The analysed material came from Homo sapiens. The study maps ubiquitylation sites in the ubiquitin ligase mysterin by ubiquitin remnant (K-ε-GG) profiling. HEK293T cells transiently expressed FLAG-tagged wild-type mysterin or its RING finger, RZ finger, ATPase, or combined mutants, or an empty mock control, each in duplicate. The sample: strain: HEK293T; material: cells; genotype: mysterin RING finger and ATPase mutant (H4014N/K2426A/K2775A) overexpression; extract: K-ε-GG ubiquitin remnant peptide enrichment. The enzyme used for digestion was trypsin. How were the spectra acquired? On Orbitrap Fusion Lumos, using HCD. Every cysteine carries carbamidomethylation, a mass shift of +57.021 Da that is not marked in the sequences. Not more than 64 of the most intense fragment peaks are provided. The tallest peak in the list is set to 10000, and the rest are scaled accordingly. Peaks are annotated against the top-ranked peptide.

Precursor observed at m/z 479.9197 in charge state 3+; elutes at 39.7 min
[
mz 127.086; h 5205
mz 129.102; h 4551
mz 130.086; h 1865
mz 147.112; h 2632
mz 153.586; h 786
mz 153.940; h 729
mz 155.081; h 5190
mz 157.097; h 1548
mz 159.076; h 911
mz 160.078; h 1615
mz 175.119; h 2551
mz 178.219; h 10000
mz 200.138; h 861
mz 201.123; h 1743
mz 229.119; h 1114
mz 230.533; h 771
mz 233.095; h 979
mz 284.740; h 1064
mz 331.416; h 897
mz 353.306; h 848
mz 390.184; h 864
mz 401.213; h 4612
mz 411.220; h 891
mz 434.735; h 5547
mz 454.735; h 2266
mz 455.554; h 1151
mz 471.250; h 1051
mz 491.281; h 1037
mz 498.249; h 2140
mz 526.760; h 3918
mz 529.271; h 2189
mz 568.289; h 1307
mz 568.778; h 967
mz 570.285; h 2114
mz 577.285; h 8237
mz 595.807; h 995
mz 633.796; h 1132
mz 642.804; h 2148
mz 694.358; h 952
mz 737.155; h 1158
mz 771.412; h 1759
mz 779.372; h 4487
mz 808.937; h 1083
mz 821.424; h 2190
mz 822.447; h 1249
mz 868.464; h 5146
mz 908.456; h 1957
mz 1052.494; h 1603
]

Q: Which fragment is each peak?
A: y1 +R at 175.119, y3 +PE at 401.213, y4 +Q at 529.271, y5 +K[GG] at 771.412, y6 +P at 868.464, y6^2+ at 434.735, y7^2+ +L at 491.281, b7 at 570.285, a2 at 157.097

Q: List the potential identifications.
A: {"SPGGSALPK[GG]QPER": "secure"}

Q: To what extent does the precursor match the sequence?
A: Calculated m/z: 479.9197; error: +0.1 ppm.

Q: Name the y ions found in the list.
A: y1, y3, y4, y5, y6 and y7.